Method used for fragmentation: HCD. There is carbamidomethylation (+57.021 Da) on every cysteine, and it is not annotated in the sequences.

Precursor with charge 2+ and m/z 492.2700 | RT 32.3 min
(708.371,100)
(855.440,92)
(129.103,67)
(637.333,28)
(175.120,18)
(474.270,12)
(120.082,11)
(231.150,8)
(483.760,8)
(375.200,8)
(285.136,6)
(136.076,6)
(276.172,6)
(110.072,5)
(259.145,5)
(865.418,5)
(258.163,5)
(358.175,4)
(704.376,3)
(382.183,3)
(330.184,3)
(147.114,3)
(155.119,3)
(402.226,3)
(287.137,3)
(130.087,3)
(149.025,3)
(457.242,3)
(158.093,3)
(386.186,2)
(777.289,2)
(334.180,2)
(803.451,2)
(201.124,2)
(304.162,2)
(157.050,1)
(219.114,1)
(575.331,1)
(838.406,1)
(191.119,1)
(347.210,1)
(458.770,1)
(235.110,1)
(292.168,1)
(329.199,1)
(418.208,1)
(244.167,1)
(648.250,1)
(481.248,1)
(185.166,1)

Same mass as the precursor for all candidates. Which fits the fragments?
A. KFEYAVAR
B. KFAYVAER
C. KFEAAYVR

B.

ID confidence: 0.99
Fragment matches:
* 120.082 = imm(F)
* 136.076 = imm(Y)
* 158.093 = y1-NH3
* 175.120 = y1
* 191.119 = internal FA-CO
* 219.114 = internal FA
* 235.110 = internal AY
* 258.163 = b2-H2O
* 259.145 = b2-NH3
* 276.172 = b2
* 287.137 = y2-NH3
* 304.162 = y2
* 329.199 = b3-H2O
* 330.184 = b3-NH3
* 334.180 = internal AYV
* 347.210 = b3
* 358.175 = y3-NH3
* 375.200 = y3
* 457.242 = y4-NH3
* 474.270 = y4
* 481.248 = internal FAYV
* 483.760 = p-NH3++
* 637.333 = y5
* 708.371 = y6
* 838.406 = y7-NH3
* 855.440 = y7